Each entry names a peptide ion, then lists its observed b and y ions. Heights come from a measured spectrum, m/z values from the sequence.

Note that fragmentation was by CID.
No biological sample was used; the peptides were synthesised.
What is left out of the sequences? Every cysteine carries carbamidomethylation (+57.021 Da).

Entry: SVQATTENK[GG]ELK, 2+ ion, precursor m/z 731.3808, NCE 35
260.197 <12> y2
315.166 <31> b3
386.203 <20> b4
389.239 <11> y3
487.251 <19> b5
488.259 <6> y7(2+)
538.783 <6> y8(2+)
574.301 <3> y9(2+)
588.299 <8> b6
631.377 <37> y4
638.331 <100> y10(2+)
687.865 <13> y11(2+)
717.341 <14> b7
745.420 <49> y5
831.384 <5> b8
874.463 <57> y6
975.511 <87> y7
1073.522 <16> b9
1076.558 <99> y8
1147.595 <79> y9
1202.565 <17> b10
1275.654 <9> y10
1315.649 <28> b11

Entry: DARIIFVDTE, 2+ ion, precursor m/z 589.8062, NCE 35
249.108 <9> y2
343.172 <3> b3
364.135 <35> y3
408.242 <1> b7(2+)
456.257 <5> b4
463.203 <13> y4
465.756 <2> b8(2+)
516.280 <44> b9(2+)
532.293 <1> y9(2+)
569.341 <41> b5
610.272 <32> y5
716.409 <25> b6
723.356 <4> y6
815.477 <100> b7
836.440 <2> y7
930.504 <18> b8
1031.552 <15> b9

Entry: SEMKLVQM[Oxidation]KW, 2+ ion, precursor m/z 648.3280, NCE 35
205.097 <8> y1
217.082 <13> b2
333.192 <13> y2
348.122 <8> b3
474.770 <5> y7(2+)
476.217 <13> b4
480.228 <16> y3
482.236 <3> b8(2+)
540.291 <100> y8(2+)
546.283 <39> b9(2+)
589.301 <29> b5
604.812 <8> y9(2+)
608.286 <24> y4
688.370 <61> b6
707.354 <32> y5
816.428 <32> b7
820.439 <37> y6
948.534 <13> y7
963.464 <37> b8
1079.574 <8> y8
1091.559 <26> b9

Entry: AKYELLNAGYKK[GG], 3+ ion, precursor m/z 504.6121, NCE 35
200.139 <10> b2
261.156 <8> y1
276.661 <5> y3(2+)
303.168 <1> b5(2+)
305.171 <11> y4(2+)
340.690 <23> y5(2+)
359.710 <12> b6(2+)
363.203 <3> b3
389.251 <24> y2
397.711 <50> y6(2+)
416.732 <15> b7(2+)
452.250 <44> b8(2+)
454.253 <11> y7(2+)
480.761 <76> b9(2+)
492.245 <10> b4
510.795 <6> y8(2+)
552.314 <38> y3
562.293 <4> b10(2+)
575.317 <6> y9(2+)
605.329 <26> b5
609.336 <100> y4
626.340 <7> b11(2+)
656.848 <33> y10(2+)
680.373 <32> y5
718.413 <38> b6
720.896 <6> y11(2+)
794.416 <15> y6
832.456 <15> b7
903.493 <4> b8
907.500 <1> y7
960.515 <2> b9
1123.578 <1> b10

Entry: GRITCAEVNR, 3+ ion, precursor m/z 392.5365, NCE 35
175.119 <18> y1
194.619 <4> y3(2+)
214.130 <4> b2
259.140 <9> y4(2+)
289.162 <29> y2
294.650 <51> b5(2+)
327.214 <3> b3
330.168 <100> b6(2+)
374.674 <8> y6(2+)
388.230 <20> y3
425.198 <5> y7(2+)
428.262 <10> b4
444.224 <35> b8(2+)
481.740 <2> y8(2+)
501.245 <9> b9(2+)
517.273 <70> y4
588.310 <41> y5
659.329 <13> b6
788.372 <6> b7

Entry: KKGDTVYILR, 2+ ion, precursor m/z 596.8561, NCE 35
175.119 <1> y1
257.197 <3> b2
288.203 <2> y2
401.287 <2> y3
429.246 <8> b4
530.293 <2> b5
532.809 <100> y9(2+)
564.350 <29> y4
629.362 <3> b6
663.419 <4> y5
764.466 <22> y6
792.425 <1> b7
879.493 <5> y7
905.509 <2> b8
936.515 <57> y8
1018.593 <6> b9
1064.610 <17> y9

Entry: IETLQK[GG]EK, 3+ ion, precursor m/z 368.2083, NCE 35
147.113 <5> y1
243.134 <36> b2
259.650 <7> y3(2+)
276.155 <23> y2
323.680 <10> y4(2+)
344.182 <10> b3
380.222 <4> y5(2+)
414.235 <5> b6(2+)
430.745 <100> y6(2+)
457.266 <16> b4
478.756 <6> b7(2+)
495.267 <95> y7(2+)
518.293 <44> y3
585.324 <5> b5
646.352 <13> y4
759.436 <2> y5

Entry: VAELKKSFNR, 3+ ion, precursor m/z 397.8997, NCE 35
171.113 <13> b2
175.119 <1> y1
262.135 <2> y4(2+)
289.162 <3> y2
300.155 <3> b3
326.182 <4> y5(2+)
335.218 <12> b6(2+)
378.734 <3> b7(2+)
390.230 <8> y6(2+)
436.230 <3> y3
446.772 <24> y7(2+)
511.293 <100> y8(2+)
523.262 <8> y4
546.812 <76> y9(2+)
651.357 <4> y5
669.429 <1> b6

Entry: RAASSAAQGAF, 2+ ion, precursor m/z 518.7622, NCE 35
166.086 <9> y1
237.123 <2> y2
294.145 <5> y3
299.183 <1> b3
372.193 <3> b8(2+)
386.215 <2> b4
400.704 <26> b9(2+)
422.203 <11> y4
436.223 <100> b10(2+)
473.247 <2> b5
493.241 <4> y5
544.284 <4> b6
615.321 <9> b7
651.310 <1> y7
743.379 <14> b8
800.401 <7> b9
871.438 <15> b10

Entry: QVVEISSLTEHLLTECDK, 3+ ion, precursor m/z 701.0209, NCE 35
228.134 <2> b2
326.634 <1> y5(2+)
327.203 <1> b3
422.170 <5> y3
439.718 <18> y7(2+)
456.245 <1> b4
508.247 <9> y8(2+)
551.213 <9> y4
569.329 <2> b5
572.769 <3> y9(2+)
612.317 <2> b11(2+)
623.293 <14> y10(2+)
652.261 <16> y5
656.361 <2> b6
668.859 <2> b12(2+)
679.835 <5> y11(2+)
723.351 <9> y12(2+)
725.401 <1> b13(2+)
765.345 <15> y6
766.867 <100> y13(2+)
823.409 <57> y14(2+)
856.477 <2> b8
878.429 <11> y7
887.930 <53> y15(2+)
920.461 <2> b16(2+)
937.464 <85> y16(2+)
977.975 <2> b17(2+)
986.998 <2> y17(2+)
1015.488 <3> y8
1144.530 <1> y9

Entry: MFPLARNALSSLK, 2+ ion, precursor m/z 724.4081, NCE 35
260.197 <3> y2
279.116 <3> b2
347.229 <6> y3
376.169 <1> b3
434.261 <10> y4
451.239 <1> b8(2+)
480.285 <1> y9(2+)
489.253 <2> b4
507.781 <3> b9(2+)
547.345 <4> y5
560.290 <1> b5
585.354 <100> y11(2+)
594.813 <15> b11(2+)
618.382 <2> y6
651.355 <1> b12(2+)
658.888 <7> y12(2+)
716.391 <25> b6
732.425 <2> y7
830.434 <3> b7
888.526 <3> y8
901.471 <6> b8
959.563 <5> y9
1014.555 <16> b9
1072.647 <3> y10
1101.587 <8> b10
1169.700 <18> y11
1188.619 <11> b11
1301.703 <17> b12

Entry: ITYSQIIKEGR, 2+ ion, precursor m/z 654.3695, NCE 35
215.139 <4> b2
232.140 <28> y2
358.227 <4> y6(2+)
361.183 <30> y3
378.202 <3> b3
422.256 <4> y7(2+)
465.234 <7> b4
465.772 <25> y8(2+)
474.282 <1> b8(2+)
489.278 <62> y4
538.803 <6> b9(2+)
547.304 <100> y9(2+)
567.314 <3> b10(2+)
593.293 <11> b5
597.828 <86> y10(2+)
602.362 <87> y5
706.377 <13> b6
715.446 <49> y6
819.461 <10> b7
843.505 <34> y7
930.537 <44> y8
947.556 <6> b8
1076.599 <39> b9
1093.600 <34> y9
1133.620 <11> b10
1194.648 <3> y10

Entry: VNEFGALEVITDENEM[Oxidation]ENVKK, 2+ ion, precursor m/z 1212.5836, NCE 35
488.319 <6> y4
617.362 <9> y5
618.288 <6> b6
731.372 <12> b7
764.397 <12> y6
860.415 <22> b8
893.440 <9> y7
903.943 <6> y15(2+)
939.462 <9> y16(2+)
959.483 <34> b9
967.972 <12> y17(2+)
1007.483 <22> y8
1041.507 <28> y18(2+)
1072.567 <34> b10
1106.028 <12> y19(2+)
1136.525 <50> y9
1139.531 <6> b20(2+)
1163.049 <3> y20(2+)
1173.615 <16> b11
1251.552 <34> y10
1288.642 <34> b12
1352.600 <100> y11
1417.685 <6> b13
1465.684 <81> y12
1531.728 <3> b14
1564.752 <41> y13
1660.770 <6> b15
1693.795 <34> y14
1806.879 <16> y15
1807.805 <16> b16
1934.938 <6> y17
1936.848 <3> b17

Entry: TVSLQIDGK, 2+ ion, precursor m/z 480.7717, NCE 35
201.123 <43> b2
204.134 <5> y2
288.155 <4> b3
319.161 <5> y3
380.714 <4> y7(2+)
401.239 <1> b4
430.248 <1> y8(2+)
432.245 <7> y4
529.298 <3> b5
560.304 <10> y5
642.382 <2> b6
673.388 <7> y6
757.409 <5> b7
760.420 <100> y7